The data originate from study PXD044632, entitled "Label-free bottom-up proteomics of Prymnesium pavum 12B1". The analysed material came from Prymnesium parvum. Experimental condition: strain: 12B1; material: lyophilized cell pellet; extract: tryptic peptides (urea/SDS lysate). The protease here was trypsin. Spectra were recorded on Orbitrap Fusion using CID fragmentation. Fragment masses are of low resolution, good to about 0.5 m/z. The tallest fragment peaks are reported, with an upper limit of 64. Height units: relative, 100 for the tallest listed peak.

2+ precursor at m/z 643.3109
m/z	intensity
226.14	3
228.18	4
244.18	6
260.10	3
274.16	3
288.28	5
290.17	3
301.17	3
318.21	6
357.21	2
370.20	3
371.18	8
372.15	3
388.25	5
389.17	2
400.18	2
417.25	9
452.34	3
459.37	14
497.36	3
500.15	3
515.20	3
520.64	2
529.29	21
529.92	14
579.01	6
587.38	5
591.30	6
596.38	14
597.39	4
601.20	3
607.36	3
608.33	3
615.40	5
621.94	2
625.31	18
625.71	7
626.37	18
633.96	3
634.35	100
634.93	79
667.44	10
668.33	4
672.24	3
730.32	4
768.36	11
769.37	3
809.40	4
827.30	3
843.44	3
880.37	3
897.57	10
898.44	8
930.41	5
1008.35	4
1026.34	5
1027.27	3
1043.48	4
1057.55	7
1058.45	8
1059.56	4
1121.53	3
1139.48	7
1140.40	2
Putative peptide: EVC[+57.0215]ETAHAQLK 99%
PTMs: carbamidomethylation on C3; Calculated mass: 1284.6132 Da; Explained intensity: 49%; Bonds covered: 8 of 10; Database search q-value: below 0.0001; Protein match: ABC transporter domain-containing protein (AB1Y20_005877, A0AB34J0P1); Species: Prymnesium parvum
Peak identities: 634.35 = precursor-H2O++ | 529.29 = y9++ | 459.37 = y4+ | 596.38 = y5+ | 768.36 = y7+ | 667.44 = y6+ | 897.57 = y8+ | 898.44 = b8+ | 371.18 = b3-H2O+ | 1139.48 = b10+ | 1057.55 = y9+ | 591.30 = a5+ | 388.25 = y3+ | 597.39 = y5+ 13C | 809.40 = b7-H2O+ | 668.33 = y6+ 13C | 769.37 = y7+ 13C | 500.15 = b4-H2O+ | 672.24 = b6-H2O+ | 601.20 = b5-H2O+ | 880.37 = b8-H2O+ | 827.30 = b7+ | 1121.53 = b10-H2O+ | 389.17 = b3+ | 1140.40 = b10+ 13C